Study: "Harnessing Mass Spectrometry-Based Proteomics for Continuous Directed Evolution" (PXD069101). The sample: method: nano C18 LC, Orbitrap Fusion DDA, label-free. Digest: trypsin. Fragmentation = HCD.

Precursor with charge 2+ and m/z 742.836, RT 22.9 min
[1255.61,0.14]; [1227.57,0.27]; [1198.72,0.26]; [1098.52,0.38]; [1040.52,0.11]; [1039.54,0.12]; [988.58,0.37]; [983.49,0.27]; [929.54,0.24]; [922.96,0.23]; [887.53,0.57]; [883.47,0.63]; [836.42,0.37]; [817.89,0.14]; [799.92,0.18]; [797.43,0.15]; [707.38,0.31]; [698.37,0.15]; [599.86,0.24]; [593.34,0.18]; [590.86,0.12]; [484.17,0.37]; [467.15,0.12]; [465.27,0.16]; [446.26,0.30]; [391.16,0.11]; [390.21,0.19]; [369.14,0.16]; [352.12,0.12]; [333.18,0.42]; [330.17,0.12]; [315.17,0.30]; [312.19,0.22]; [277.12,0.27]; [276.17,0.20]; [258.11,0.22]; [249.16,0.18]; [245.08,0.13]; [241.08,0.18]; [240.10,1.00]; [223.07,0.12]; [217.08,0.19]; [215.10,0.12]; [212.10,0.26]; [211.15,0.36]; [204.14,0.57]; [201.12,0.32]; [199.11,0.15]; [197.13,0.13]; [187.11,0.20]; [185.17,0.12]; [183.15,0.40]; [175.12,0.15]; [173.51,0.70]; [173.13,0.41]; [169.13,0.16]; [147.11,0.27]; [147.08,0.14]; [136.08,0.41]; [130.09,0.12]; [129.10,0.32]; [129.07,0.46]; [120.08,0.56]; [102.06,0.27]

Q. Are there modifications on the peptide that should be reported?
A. Negative.

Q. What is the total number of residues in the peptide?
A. Residues: 12.

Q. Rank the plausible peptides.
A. EQEDFENFLEGK 0.99

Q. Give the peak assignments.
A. 147.11 (y1), 204.14 (y2), 333.18 (y3), 446.26 (y4), 593.34 (y5), 707.38 (y6), 836.42 (y7), 983.49 (y8), 1098.52 (y9), 1227.57 (y10), 258.11 (b2), 129.10 (y1-H2O), 130.09 (y1-NH3), 187.11 (y2-NH3), 315.17 (y3-H2O), 240.10 (b2-H2O), 241.08 (b2-NH3), 369.14 (b3-H2O), 484.17 (b4-H2O), 102.06 (a1), 390.21 (int. FLE), 391.16 (int. FEN), 120.08 (immonium F)

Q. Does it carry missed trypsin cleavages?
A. No missed sites.

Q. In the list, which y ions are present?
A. y1, y2, y3, y4, y5, y6, y7, y8, y9 and y10.

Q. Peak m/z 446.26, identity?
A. Peak at m/z 446.26, assigned y4: the last 4 residues (LEGK), charge 1+.

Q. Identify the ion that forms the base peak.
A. m/z 240.10 is assigned as b2-H2O, that is, the first 2 residues (EQ), charge 1+ after loss of water.